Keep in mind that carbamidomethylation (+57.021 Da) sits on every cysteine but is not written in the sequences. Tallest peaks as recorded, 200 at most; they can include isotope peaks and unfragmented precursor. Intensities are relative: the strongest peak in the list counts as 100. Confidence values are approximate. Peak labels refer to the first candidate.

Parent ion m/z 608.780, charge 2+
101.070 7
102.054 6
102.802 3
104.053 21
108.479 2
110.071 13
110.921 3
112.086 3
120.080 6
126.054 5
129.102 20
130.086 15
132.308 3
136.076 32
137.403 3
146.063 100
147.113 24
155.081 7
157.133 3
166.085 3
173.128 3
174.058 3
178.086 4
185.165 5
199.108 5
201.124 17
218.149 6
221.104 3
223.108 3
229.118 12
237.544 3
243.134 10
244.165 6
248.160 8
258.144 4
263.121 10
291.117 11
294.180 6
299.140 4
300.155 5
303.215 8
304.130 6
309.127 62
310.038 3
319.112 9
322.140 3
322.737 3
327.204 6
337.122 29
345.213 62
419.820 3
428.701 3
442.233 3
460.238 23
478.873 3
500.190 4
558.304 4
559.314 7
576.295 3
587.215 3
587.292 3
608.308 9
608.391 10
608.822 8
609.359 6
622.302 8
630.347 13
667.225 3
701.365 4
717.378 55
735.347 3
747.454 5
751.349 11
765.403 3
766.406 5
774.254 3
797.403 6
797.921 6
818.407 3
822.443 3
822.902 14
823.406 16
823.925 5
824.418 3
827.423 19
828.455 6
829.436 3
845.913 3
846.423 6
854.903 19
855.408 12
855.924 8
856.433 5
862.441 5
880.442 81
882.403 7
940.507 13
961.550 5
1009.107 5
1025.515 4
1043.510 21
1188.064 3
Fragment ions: 104.053 imm. M | 129.102 y1-H2O | 130.086 y1-NH3 | 136.076 imm. Y | 146.063 a1 | 147.113 y1 | 174.058 b1 | 199.108 PT internal | 248.160 y2 | 258.144 SAV internal | 304.130 YSA-H2O internal | 309.127 a2 | 319.112 b2-H2O | 322.140 YSA internal | 327.204 y3-H2O | 337.122 b2 | 345.213 y3 | 442.233 y4-H2O | 460.238 y4 | 500.190 b3 | 559.314 y5 | 587.215 b4 | 630.347 y6 | 717.378 y7 | 862.441 y8-H2O | 880.442 y8 | 1043.510 y9
Proposed peptide: [+42.0106]-MYYSAVDPTK, almost certain, 99%
Mods: acetylation on the N-terminus; Chemical formula: C55H81N11O18S; Backbone bonds with an ion: 9 of 9

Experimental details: Source organism: Homo sapiens. The technique used to fragment the peptides was HCD.